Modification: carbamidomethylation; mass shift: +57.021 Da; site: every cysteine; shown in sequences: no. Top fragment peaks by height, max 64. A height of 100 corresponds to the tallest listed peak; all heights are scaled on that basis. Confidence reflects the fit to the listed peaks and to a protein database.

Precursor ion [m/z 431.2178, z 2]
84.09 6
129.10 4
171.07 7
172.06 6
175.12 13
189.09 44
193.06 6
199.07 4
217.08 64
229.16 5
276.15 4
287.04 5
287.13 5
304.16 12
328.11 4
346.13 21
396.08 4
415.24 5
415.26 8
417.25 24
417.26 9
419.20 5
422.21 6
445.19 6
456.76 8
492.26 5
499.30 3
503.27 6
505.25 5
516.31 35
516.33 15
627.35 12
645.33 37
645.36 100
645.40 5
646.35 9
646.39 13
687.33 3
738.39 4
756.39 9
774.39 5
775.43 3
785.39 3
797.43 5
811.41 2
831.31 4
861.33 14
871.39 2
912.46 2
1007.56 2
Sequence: SEEVLER - 0.95
Modifications: none; Calculated monoisotopic mass: 860.4240 Da; Error: -3.4 ppm; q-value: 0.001; Residues whose order the peaks leave open: E6-R7
Peaks accounted for:
84.09 6 unknown
129.10 4 unknown
171.07 7 unknown
172.06 6 unknown
175.12 13 unknown
189.09 44 a2
193.06 6 unknown
199.07 4 b2-H2O
217.08 64 b2
229.16 5 unknown
276.15 4 unknown
287.04 5 unknown
287.13 5 y2-NH3
304.16 12 y2
328.11 4 b3-H2O
346.13 21 b3
396.08 4 unknown
415.24 5 unknown
415.26 8 unknown
417.25 24 y3
417.26 9 unknown
419.20 5 unknown
422.21 6 parent-H2O²⁺
445.19 6 b4
456.76 8 unknown
492.26 5 unknown
499.30 3 unknown
503.27 6 unknown
505.25 5 unknown
516.31 35 y4
516.33 15 unknown
627.35 12 y5-H2O
645.33 37 unknown
645.36 100 y5
645.40 5 unknown
646.35 9 unknown
646.39 13 unknown
687.33 3 unknown
738.39 4 unknown
756.39 9 y6-H2O
774.39 5 y6
775.43 3 unknown
785.39 3 unknown
797.43 5 unknown
811.41 2 unknown
831.31 4 unknown
861.33 14 unknown
871.39 2 unknown
912.46 2 unknown
1007.56 2 unknown

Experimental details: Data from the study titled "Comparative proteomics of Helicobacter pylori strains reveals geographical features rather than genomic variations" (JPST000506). Sample conditions: organism: Helicobacter pylori. Enzyme: trypsin.